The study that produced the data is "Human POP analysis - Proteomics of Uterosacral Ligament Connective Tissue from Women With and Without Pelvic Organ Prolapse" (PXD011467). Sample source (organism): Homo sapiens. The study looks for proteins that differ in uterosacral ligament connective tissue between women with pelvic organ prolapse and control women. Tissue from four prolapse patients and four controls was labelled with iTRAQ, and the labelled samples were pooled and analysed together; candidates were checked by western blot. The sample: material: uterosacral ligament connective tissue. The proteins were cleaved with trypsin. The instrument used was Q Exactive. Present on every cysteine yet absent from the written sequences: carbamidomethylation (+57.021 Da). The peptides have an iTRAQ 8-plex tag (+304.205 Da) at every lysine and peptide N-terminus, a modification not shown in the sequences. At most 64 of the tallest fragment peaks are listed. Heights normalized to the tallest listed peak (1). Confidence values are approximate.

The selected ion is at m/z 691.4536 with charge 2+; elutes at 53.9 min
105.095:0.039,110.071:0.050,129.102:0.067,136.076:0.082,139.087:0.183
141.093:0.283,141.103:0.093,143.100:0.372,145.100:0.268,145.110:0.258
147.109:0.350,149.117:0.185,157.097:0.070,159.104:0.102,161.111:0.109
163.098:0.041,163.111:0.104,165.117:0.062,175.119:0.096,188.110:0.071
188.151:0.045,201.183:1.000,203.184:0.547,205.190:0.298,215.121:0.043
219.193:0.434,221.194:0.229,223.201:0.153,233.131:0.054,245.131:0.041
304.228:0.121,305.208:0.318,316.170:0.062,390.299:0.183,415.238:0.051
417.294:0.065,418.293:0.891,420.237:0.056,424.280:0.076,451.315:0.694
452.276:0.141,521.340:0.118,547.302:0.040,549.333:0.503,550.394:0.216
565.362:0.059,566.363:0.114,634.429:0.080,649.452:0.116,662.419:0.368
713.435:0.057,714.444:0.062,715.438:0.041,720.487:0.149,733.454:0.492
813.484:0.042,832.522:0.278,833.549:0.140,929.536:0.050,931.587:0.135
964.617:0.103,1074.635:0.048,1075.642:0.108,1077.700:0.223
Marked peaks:
y1+	451.315
y3+	649.452
y4+	720.487
y5++	417.294
y6+	964.617
b1+	418.293
b2+	549.333
b3+	662.419
b4+	733.454
b5+	832.522
b6+	931.587
b4-H2O+	715.438
a1+	390.299
a2+	521.340
a3+	634.429
int MLAV	415.238
whole tag	305.208
Candidate peptides: {"LMLAVVK": "confident"}
Modified residues: only the fixed ones
Calculated monoisotopic mass: 1380.8988 Da
Mass error: -4.5 ppm
Intensity explained: 38%
Cleavages seen: 6 of 6
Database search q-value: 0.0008
Source protein: Annexin A6 (ANXA6, P08133)
Position in protein: 241-247
Order taken from the database: none